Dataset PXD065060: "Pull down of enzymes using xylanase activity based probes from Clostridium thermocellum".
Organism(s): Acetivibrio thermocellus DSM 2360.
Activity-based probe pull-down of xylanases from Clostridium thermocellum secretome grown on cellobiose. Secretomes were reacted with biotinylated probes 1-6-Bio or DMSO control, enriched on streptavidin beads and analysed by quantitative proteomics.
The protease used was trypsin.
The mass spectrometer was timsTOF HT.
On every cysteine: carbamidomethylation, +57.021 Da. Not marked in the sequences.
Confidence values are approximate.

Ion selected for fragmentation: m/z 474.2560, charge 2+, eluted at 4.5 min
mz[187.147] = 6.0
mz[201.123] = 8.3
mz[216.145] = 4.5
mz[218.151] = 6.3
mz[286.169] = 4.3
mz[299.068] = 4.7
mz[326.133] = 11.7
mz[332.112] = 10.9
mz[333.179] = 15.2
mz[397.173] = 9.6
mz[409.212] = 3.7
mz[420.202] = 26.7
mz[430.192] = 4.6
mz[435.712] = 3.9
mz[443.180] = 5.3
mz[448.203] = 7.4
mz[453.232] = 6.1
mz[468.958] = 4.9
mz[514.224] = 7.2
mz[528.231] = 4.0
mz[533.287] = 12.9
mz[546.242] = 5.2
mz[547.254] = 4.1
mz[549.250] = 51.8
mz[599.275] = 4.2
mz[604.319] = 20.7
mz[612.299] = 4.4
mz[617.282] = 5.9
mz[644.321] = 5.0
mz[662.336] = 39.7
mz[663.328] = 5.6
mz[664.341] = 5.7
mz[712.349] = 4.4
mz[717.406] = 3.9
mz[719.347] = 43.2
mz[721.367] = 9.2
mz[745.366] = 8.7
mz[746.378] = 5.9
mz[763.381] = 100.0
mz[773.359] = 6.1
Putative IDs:
1. AITLTDDAK	0.99
Modifications: none
Elemental formula: C40H70N10O16
Calculated monoisotopic mass: 946.4971 Da
Mass error: +0.3 ppm
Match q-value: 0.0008
Neutral mass: 946.497 Da
Order not fixed by the main ion series: A1-I2, A8-K9
Peak identities: y2 218.151, y3 333.179, y4 448.203, y5 549.250, y6 662.336, y7 763.381, y2-17 201.123, y4-18 430.192, y6-18 644.321, y7-18 745.366, b7-18 712.349